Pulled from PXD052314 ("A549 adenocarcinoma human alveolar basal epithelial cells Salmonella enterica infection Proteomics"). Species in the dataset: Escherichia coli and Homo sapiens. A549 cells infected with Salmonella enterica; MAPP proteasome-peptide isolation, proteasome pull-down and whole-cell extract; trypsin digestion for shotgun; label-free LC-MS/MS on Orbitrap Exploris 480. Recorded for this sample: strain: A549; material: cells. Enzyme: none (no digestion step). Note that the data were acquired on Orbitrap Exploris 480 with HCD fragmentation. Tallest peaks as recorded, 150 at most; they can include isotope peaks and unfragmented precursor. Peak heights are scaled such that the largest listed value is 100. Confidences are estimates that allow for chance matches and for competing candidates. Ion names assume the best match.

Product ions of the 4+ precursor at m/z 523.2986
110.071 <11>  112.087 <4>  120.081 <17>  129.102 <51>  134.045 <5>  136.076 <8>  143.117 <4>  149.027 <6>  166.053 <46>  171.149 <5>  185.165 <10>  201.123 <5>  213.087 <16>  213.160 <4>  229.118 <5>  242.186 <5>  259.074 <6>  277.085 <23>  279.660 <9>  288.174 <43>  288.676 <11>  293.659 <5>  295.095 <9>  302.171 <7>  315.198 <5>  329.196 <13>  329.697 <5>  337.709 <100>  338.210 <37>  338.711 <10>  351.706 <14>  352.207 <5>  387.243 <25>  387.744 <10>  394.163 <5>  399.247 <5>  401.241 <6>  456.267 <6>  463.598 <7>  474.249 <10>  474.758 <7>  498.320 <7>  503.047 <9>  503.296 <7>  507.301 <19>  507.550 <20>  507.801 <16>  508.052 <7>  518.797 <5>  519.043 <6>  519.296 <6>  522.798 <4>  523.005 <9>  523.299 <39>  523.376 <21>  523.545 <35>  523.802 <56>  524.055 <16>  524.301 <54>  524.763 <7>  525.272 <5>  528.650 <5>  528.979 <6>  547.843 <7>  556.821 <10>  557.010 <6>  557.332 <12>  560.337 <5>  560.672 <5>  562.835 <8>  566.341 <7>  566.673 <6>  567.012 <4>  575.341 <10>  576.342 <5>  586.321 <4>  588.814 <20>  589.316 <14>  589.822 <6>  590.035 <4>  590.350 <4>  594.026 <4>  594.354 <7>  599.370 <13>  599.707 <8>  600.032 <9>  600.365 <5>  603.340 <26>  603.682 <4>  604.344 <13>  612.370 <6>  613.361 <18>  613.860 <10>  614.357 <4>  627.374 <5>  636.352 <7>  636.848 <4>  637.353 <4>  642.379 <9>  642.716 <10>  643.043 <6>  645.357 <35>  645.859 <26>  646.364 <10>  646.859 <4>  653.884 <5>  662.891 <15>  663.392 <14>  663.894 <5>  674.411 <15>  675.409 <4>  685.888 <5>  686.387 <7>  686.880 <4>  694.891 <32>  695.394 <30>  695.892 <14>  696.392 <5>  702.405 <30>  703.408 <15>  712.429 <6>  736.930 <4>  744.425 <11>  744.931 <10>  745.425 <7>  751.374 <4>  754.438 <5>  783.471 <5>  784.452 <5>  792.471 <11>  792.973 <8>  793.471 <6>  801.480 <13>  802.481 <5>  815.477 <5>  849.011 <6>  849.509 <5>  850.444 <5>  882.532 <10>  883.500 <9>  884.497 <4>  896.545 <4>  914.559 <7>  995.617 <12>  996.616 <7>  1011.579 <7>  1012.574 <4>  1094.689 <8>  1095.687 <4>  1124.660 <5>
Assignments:
  166.053 y1
  295.095 y2
  394.163 y3
  588.814 y10 2+
  645.357 y11 2+
  694.891 y12 2+
  463.598 y12 3+
  744.425 y13 2+
  399.247 b3
  456.267 b4
  603.340 b5
  302.171 b5 2+
  702.405 b6
  351.706 b6 2+
  801.480 b7
  401.241 b7 2+
  914.559 b8
  792.471 b14 2+
  528.650 b14 3+
  849.011 b15 2+
  566.341 b15 3+
  599.370 b16 3+
  642.379 b17 3+
  277.085 y2-H2O
  613.361 y11-CH4SO 2+
  636.352 y11-H2O 2+
  662.891 y12-CH4SO 2+
  685.888 y12-H2O 2+
  686.387 y12-NH3 2+
  712.429 y13-CH4SO 2+
  293.659 b5-NH3 2+
  783.471 b7-H2O
  784.452 b7-NH3
  896.545 b8-H2O
  575.341 a5
  674.411 a6
  507.301 precursor-CH4SO 4+
  518.797 precursor-H2O 4+
  519.043 precursor-NH3 4+
  523.299 precursor 4+
  112.087 imm(R-NH3)
  120.081 imm(F)
  352.207 b6 2+ isotope
  507.550 precursor-CH4SO 4+ isotope
  507.801 precursor-CH4SO 4+ 2nd isotope
  508.052 precursor-CH4SO 4+ 3rd isotope
  519.296 precursor-NH3 4+ isotope
  523.545 precursor 4+ isotope
  528.979 b14 3+ isotope
  566.673 b15 3+ isotope
  567.012 b15 3+ 2nd isotope
  576.342 a5 isotope
  589.316 y10 2+ isotope
  589.822 y10 2+ 2nd isotope
  599.707 b16 3+ isotope
  604.344 b5 isotope
  613.860 y11-CH4SO 2+ isotope
  614.357 y11-CH4SO 2+ 2nd isotope
  636.848 y11-H2O 2+ isotope
  637.353 y11-H2O 2+ 2nd isotope
  642.716 b17 3+ isotope
  645.859 y11 2+ isotope
  646.364 y11 2+ 2nd isotope
  663.392 y12-CH4SO 2+ isotope
  663.894 y12-CH4SO 2+ 2nd isotope
  675.409 a6 isotope
  695.394 y12 2+ isotope
  695.892 y12 2+ 2nd isotope
  696.392 y12 2+ 3rd isotope
  703.408 b6 isotope
  744.931 y13 2+ isotope
  745.425 y13 2+ 2nd isotope
  792.973 b14 2+ isotope
  793.471 b14 2+ 2nd isotope
  802.481 b7 isotope
  849.509 b15 2+ isotope
What it could be: {"RKNGFVVLKGRPCKIVEM[Oxidation]": "almost certain"}
Mods: oxidation on M18
Backbone bonds with an ion: 10 of 17
Precursor neutral mass: 2089.165 Da
Order taken from the database: R1-N3, K9-K14